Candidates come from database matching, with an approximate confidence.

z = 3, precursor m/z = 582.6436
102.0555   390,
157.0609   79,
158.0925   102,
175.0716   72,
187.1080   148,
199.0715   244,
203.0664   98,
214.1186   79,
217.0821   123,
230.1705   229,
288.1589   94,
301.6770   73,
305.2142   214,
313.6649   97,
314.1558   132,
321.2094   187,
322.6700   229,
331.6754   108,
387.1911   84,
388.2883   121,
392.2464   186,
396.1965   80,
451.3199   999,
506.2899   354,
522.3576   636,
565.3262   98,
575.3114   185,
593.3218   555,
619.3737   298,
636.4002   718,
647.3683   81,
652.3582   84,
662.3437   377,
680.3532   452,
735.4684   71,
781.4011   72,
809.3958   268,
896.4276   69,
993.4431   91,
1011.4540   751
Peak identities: y1 at 451.3199 | y2 at 522.3576 | y3 at 636.4002 | y4 at 735.4684 | b1 at 392.2464 | b2 at 506.2899 | b3 at 593.3218 | b4 at 680.3532 | b5 at 809.3958 | b6 at 896.4276 | b7 at 1011.4540 | y3-NH3 at 619.3737 | b3-H2O at 575.3114 | b4-H2O at 662.3437 | b7-H2O at 993.4431 | a3 at 565.3262 | a4 at 652.3582 | a5 at 781.4011 | SS-H2O internal at 157.0609 | SS internal at 175.0716 | SE-H2O internal at 199.0715 | SD internal at 203.0664 | VN internal at 214.1186 | SE internal at 217.0821 | Imm-E at 102.0555 | cleaved tag at 305.2142
Putative peptide: [TMTpro]-SNSSESDVNAK[TMTpro] (confidence 99%)
Mods: a TMTpro tag on the N-terminus and a TMTpro tag on K11
Calculated mass: 1744.9089 Da
Precursor mass error: +0.1 ppm
Bond coverage: 10 of 10
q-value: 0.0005
Neutral mass: 1744.909 Da

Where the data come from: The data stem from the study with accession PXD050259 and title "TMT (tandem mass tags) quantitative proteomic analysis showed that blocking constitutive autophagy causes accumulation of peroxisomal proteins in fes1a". Organism: Arabidopsis thaliana. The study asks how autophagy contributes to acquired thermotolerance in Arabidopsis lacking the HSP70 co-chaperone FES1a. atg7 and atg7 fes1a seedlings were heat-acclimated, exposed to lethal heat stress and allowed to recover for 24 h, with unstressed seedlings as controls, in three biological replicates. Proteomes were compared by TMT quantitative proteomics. Cleavage enzyme: trypsin. The measurements used Q Exactive HF as the mass spectrometer and HCD for fragmentation.